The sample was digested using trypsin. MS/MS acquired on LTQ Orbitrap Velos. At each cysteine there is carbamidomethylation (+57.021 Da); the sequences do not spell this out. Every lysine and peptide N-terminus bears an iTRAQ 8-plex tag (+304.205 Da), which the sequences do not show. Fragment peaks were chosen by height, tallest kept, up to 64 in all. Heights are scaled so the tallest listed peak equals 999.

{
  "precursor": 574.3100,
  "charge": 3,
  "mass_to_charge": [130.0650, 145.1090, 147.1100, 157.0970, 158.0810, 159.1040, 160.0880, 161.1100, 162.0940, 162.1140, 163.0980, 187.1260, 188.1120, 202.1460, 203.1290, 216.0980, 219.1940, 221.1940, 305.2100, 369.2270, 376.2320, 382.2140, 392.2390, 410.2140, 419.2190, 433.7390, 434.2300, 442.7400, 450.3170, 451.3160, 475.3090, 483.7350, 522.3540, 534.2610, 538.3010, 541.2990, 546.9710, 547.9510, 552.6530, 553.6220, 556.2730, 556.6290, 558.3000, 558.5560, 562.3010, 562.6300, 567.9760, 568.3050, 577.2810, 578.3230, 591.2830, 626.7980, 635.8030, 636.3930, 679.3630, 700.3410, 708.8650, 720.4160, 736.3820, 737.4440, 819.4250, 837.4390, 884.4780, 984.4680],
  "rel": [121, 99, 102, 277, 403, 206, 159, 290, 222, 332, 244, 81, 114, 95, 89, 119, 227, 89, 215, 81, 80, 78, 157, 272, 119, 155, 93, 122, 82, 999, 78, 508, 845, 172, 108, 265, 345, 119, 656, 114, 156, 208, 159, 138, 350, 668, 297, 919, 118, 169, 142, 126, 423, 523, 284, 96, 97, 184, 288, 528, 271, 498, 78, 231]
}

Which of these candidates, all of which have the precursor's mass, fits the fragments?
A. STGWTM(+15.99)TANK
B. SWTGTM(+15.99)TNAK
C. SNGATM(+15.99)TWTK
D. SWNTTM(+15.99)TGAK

SWTGTM(+15.99)TNAK (B). Ion types: b and y; matched: 10 for A, 13 for B, 2 for C and 4 for D.

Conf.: 99%
Assignments:
mz,ion
451.3160,y1 +K
522.3540,y2 +A
636.3930,y3 +N
737.4440,y4 +T
369.2270,y4²⁺
884.4780,y5 +M(+15.99)
442.7400,y5²⁺
392.2390,b1 +S
578.3230,b2 +W
679.3630,b3 +T
736.3820,b4 +G
837.4390,b5 +T
984.4680,b6 +M(+15.99)
720.4160,y4-NH3
433.7390,y5-H2O²⁺
434.2300,y5-NH3²⁺
819.4250,b5-H2O
568.3050,precursor-H2O³⁺
216.0980,int. TN
305.2100,whole tag